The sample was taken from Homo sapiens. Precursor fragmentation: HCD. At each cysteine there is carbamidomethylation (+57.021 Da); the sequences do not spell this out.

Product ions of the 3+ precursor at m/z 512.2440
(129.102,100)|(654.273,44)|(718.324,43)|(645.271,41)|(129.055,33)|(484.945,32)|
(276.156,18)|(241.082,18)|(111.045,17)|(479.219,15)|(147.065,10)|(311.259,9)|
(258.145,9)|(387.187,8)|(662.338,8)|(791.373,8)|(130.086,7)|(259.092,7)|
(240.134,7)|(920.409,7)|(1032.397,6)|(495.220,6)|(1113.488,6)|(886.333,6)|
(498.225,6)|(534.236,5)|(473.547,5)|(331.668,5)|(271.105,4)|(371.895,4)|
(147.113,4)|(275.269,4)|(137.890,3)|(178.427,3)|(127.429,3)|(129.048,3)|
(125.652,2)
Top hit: VKEEEEEKEEEK (0.99)
Modified residues: none
Chemical formula: C63H103N15O29
Explained intensity: 68%
From protein: Calnexin (CANX, P27824)
Residues: 524-535
Species: Homo sapiens
Precursor neutral mass: 1533.710 Da
Residues whose order the peaks leave open: none
Annotation: y1 147.113, y2 276.156, y4 534.236, y5 662.338, y5(2+) 331.668, y6 791.373, y7 920.409, y10(2+) 654.273, y11(2+) 718.324, y11(3+) 479.219, y1-18 129.102, y1-17 130.086, y2-18 258.145, y3-18 387.187, y10-18(2+) 645.271, b9-17 1113.488, EE-18 internal 241.082, EE internal 259.092